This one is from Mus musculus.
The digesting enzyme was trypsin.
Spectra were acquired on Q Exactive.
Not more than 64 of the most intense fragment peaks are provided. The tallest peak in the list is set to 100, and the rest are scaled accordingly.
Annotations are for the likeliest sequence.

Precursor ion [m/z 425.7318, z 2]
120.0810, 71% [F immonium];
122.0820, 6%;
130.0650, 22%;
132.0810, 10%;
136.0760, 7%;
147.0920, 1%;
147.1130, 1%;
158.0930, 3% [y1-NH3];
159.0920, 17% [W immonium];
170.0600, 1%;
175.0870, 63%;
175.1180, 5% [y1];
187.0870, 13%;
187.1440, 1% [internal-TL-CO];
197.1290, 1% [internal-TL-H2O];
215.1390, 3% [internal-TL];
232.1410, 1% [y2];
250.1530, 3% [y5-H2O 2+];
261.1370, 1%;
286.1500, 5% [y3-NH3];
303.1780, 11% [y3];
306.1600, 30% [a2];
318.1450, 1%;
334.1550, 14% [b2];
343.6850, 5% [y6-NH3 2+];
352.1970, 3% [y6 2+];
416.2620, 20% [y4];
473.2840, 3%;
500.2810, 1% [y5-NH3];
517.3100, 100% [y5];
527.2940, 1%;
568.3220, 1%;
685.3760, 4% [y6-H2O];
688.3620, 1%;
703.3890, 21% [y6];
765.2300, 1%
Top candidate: FWTLAGR
How sure: 0.99
PTMs: none | Monoisotopic mass: 849.4497 Da | Intensity explained: 71% | Backbone bonds with an ion: 6 of 6 | Taxon: Mus musculus